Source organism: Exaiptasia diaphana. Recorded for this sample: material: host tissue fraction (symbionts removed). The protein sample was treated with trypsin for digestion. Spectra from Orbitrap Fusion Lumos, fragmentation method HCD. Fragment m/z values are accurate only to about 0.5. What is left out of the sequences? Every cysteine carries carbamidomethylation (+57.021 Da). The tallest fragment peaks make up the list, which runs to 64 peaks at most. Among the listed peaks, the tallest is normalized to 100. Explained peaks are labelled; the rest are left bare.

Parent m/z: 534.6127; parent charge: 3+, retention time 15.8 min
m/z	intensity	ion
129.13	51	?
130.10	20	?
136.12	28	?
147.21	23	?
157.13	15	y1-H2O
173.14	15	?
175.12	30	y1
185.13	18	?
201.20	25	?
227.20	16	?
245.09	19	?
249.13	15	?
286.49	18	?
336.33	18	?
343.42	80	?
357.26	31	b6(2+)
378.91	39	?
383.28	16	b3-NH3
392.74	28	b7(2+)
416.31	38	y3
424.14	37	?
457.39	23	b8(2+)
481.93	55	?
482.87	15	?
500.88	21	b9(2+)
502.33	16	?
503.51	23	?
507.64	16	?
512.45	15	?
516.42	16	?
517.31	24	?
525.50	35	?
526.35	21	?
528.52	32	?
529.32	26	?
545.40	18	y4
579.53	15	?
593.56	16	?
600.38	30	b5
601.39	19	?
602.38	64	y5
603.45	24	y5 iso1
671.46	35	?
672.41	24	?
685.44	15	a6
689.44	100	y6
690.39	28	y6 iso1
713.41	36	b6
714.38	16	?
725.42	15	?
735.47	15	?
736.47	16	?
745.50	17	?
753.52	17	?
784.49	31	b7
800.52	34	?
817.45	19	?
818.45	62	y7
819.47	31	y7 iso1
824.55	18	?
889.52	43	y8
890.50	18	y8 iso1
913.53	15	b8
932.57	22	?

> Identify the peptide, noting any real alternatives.
KRDEALAESGELQR - confident

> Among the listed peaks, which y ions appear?
y1, y3, y4, y5, y6, y7 and y8.

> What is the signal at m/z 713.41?
The peak at m/z 713.41 is assigned to b6, which represents the first 6 residues (KRDEAL), charge 1+.

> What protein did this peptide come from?
Spectrin beta chain (A0A913X4F3), residues 1098 to 1111; the same sequence is also encoded elsewhere (other genes: 1).

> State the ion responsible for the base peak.
m/z 689.44, ion y6, the last 6 residues (SGELQR), charge 1+.